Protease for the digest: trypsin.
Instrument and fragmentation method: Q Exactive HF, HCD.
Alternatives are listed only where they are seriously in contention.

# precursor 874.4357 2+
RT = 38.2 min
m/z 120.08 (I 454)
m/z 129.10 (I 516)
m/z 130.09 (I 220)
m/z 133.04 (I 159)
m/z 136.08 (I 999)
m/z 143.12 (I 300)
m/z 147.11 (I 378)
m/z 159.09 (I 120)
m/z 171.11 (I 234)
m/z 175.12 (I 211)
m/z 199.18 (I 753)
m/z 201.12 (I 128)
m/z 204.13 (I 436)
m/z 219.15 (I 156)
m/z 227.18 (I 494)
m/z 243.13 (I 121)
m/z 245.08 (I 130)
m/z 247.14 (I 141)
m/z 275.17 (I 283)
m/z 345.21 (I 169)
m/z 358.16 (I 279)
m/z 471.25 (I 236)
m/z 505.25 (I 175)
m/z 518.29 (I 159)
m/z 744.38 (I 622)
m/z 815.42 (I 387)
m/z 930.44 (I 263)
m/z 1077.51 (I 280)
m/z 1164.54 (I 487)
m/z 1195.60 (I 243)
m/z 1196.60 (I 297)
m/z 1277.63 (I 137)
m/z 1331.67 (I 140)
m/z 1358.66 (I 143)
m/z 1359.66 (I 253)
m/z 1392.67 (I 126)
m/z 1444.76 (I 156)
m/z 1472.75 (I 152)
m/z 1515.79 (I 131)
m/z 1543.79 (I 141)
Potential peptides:
#1 LLEDLSFDAPELEEK	0.99
Molecular formula: C78H122N16O29
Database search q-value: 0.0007
Order not shown by the fragments: P10-E11, L12-E14
Fragment annotation: 120.08 immonium F, 129.10 y(1)-H2O, 130.09 y(1)-NH3, 147.11 y(1), 199.18 a(2), 201.12 internal LS, 227.18 b(2), 243.13 internal LE, 245.08 internal ED, 358.16 internal LED, 471.25 b(4), 518.29 y(4), 744.38 y(6), 815.42 y(7), 930.44 y(8), 1077.51 y(9), 1164.54 y(10), 1277.63 y(11), 1392.67 y(12)